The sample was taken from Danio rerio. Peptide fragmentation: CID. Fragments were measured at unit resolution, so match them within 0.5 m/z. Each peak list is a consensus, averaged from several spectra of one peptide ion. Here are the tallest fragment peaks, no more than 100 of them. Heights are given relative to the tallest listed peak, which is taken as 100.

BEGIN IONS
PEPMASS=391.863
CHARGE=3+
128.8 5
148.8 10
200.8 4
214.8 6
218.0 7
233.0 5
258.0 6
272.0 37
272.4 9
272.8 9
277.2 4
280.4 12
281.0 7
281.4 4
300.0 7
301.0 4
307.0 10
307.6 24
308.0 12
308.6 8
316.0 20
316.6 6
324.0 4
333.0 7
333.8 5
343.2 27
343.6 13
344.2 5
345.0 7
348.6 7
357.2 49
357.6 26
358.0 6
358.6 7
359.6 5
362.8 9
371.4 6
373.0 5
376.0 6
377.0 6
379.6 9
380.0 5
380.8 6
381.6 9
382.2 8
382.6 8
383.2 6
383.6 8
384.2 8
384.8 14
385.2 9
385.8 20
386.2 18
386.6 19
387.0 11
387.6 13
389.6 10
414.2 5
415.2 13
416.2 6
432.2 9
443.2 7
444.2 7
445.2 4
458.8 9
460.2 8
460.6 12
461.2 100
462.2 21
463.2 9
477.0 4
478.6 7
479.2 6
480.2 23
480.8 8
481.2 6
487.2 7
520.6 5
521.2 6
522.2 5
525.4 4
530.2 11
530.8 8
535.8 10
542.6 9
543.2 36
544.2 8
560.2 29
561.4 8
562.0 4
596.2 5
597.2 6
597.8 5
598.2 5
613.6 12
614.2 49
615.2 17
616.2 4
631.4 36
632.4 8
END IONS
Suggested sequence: VDEAQAVQDAK
Conf.: confident
Modifications: none; Theoretical neutral mass: 1172.5673 Da; Share of listed intensity explained: 37%; Bond coverage: 5 of 10; Residues whose order the peaks leave open: V1-D2, E3-A4, Q8-K11
Peaks accounted for: 272.0 is b5^2 | 357.2 is b7^2 | 415.2 is b4 | 443.2 is y4-H2O | 461.2 is y4 | 462.2 is y4 M+1 | 480.2 is y9^2 | 543.2 is b5 | 544.2 is b5 M+1 | 560.2 is y5 | 614.2 is b6 | 615.2 is b6 M+1 | 631.4 is y6 | 632.4 is y6 M+1